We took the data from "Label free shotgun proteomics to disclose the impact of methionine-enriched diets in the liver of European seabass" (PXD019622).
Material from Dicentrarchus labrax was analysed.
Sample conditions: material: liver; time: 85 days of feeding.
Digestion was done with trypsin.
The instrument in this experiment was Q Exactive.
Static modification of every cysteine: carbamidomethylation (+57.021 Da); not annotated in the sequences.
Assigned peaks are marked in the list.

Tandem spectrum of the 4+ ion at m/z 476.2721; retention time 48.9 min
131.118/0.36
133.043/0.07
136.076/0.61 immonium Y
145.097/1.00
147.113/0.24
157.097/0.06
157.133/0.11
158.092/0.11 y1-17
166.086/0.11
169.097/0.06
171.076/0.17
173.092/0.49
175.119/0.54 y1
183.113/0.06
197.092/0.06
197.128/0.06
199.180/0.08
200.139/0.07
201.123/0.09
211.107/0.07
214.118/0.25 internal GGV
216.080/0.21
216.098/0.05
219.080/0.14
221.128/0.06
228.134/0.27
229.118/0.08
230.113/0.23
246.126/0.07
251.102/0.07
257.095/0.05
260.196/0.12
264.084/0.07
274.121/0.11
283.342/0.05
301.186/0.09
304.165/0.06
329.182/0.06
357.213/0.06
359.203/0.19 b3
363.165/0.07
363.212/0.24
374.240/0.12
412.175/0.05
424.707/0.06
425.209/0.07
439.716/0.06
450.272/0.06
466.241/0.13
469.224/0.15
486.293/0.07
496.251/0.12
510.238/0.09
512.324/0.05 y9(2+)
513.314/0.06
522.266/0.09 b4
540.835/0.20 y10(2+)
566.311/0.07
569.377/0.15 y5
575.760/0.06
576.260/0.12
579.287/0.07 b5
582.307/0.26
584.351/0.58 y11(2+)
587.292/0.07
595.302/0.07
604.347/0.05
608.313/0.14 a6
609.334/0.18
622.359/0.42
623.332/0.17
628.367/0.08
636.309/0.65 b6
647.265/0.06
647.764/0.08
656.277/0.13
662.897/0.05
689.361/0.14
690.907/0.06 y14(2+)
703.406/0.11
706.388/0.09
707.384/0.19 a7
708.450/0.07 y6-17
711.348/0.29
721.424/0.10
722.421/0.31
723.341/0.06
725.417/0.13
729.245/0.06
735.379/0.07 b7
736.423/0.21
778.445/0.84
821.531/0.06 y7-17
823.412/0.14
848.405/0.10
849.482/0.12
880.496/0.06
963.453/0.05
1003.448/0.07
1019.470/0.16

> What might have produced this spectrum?
1) RTTYGGVSGNAIRPIALR | 99%

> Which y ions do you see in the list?
y1, y5, y9, y10, y11 and y14.

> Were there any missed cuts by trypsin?
The number of missed sites is 1: after R1.

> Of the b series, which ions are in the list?
b3, b4, b5, b6 and b7.